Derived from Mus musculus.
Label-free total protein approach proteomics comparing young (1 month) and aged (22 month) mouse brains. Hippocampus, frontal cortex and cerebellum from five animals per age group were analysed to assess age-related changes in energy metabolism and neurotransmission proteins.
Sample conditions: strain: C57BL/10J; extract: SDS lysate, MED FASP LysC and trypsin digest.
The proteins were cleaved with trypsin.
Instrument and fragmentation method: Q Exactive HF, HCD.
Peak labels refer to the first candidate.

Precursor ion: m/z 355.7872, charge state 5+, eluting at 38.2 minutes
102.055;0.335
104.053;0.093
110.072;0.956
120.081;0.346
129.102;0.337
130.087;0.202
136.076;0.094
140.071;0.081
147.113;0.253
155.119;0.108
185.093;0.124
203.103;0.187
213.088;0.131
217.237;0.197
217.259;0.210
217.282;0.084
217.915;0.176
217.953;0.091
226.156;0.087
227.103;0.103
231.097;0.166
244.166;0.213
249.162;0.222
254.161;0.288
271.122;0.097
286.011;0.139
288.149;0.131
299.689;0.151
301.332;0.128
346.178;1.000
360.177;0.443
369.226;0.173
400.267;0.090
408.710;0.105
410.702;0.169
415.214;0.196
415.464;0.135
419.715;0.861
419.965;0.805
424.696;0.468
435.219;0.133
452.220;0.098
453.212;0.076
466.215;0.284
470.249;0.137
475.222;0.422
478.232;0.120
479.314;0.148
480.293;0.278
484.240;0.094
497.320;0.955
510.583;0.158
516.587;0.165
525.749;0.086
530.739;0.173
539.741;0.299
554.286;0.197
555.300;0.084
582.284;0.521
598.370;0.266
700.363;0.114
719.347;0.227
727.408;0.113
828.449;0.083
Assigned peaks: [(147.113, "y1 +K"), (244.166, "y2 +P"), (400.267, "y3 +R"), (497.320, "y4 +P"), (249.162, "y4++"), (598.370, "y5 +T"), (299.689, "y5++"), (727.408, "y6 +E"), (828.449, "y7 +T"), (129.102, "y1-H2O"), (130.087, "y1-NH3"), (226.156, "y2-H2O"), (480.293, "y4-NH3"), (470.249, "y8-H2O++"), (435.219, "int(MRF)"), (582.284, "int(MRFF)"), (102.055, "imm(E)"), (104.053, "imm(M)"), (110.072, "imm(H)"), (120.081, "imm(F)")]
Proposed sequence: VMRFFHETETPRPK
Estimated probability: 0.99
Mods: none
Monoisotopic mass: 1773.8985 Da
Precursor mass error: +0.7 ppm
Protein: NADH dehydrogenase [ubiquinone] 1 alpha subcomplex subunit 6 (Ndufa6, Q9CQZ5)
Protein positions: 106-119
Taxon: Mus musculus